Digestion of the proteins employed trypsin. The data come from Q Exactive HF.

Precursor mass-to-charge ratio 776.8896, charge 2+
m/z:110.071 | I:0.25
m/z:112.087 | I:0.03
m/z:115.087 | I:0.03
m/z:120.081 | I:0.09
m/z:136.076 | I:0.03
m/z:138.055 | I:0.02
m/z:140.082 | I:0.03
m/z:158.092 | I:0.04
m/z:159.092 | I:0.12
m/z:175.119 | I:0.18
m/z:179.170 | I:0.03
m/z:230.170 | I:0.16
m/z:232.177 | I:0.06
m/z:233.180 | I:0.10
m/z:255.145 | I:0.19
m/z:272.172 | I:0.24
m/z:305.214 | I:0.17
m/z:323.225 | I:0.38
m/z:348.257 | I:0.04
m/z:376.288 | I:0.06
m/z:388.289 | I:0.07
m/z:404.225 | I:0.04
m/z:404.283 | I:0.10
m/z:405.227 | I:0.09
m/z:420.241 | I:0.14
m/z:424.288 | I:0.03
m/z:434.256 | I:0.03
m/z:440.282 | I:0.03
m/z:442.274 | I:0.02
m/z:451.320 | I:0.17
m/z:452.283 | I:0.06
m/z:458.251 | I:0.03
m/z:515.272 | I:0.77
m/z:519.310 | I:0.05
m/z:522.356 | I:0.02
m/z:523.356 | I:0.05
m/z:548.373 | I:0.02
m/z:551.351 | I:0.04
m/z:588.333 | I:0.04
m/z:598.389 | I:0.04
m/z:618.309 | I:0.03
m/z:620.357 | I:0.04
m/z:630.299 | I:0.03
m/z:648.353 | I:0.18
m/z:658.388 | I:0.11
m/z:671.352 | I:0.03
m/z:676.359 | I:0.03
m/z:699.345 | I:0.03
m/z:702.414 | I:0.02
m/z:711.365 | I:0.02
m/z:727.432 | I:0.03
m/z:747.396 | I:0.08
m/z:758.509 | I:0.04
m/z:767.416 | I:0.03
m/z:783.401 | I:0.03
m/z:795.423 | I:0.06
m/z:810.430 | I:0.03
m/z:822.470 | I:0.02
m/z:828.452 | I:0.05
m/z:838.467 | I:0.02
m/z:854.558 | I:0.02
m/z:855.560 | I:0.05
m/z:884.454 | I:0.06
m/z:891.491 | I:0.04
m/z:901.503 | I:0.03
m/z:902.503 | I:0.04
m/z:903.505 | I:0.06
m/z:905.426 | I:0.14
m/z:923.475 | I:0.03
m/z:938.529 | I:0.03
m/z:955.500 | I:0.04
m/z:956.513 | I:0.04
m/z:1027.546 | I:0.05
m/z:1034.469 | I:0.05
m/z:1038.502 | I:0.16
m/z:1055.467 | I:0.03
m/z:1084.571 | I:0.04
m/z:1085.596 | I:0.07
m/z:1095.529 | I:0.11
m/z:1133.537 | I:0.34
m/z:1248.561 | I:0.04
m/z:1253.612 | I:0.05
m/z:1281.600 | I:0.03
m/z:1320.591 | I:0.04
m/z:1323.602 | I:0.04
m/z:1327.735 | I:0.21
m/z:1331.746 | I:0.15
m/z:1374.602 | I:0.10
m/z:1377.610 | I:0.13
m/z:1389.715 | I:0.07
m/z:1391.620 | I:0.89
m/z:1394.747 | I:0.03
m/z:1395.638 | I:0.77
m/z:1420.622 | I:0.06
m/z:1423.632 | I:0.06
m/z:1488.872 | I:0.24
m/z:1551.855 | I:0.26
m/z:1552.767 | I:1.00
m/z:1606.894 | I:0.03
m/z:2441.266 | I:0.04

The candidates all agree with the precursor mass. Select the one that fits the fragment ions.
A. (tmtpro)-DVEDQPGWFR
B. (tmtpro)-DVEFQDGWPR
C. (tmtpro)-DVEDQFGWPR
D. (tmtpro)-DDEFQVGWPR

B

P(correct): 99%
Fragment matches: y1 (175.119); y2 (272.172); y3 (458.251); y4 (515.272); y5 (630.299); y7 (905.426); y8 (1034.469); y9 (1133.537); b1 (420.241); b2 (519.310); b3 (648.353); b4 (795.423); b5 (923.475); b6 (1038.502); b7 (1095.529); b8 (1281.600); y1-NH3 (158.092); y2-NH3 (255.145); a3 (620.357); a8 (1253.612); prec (1552.767); imm. R-NH3 (112.087); imm. F (120.081); imm. W (159.092); whole tag (305.214)